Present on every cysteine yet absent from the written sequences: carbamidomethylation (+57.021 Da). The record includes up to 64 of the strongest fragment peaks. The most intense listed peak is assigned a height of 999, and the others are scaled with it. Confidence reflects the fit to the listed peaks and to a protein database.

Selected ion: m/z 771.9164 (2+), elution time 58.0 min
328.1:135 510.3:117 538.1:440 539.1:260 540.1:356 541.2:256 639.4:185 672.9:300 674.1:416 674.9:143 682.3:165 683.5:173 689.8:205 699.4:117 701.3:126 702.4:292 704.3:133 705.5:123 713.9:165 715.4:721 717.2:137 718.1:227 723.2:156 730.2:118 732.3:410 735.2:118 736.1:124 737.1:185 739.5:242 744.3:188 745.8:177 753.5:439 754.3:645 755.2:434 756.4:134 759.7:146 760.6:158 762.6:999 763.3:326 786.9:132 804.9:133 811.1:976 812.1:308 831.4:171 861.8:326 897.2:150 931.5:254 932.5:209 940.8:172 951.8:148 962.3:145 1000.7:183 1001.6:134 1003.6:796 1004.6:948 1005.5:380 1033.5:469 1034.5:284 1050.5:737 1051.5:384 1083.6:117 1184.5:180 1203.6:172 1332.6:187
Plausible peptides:
1. LPEGITTEEVDIVK, 0.99
Modified residues: none; Formula: C68H115N15O25; Calculated monoisotopic mass: 1541.8189 Da; Mass error: -0.4 ppm; Cleavages seen: 7 of 13; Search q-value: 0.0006
What each peak is: 510.3 = b5, 702.4 = y6, 715.4 = y13++, 762.6 = parent-H2O++, 831.4 = y7, 1033.5 = y9, 1034.5 = y9 M+1, 1184.5 = b11, 1203.6 = y11, 1332.6 = y12

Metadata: Protein cleavage by trypsin. Precursors were fragmented using CID. Expect fragment mass errors of up to 0.5 m/z.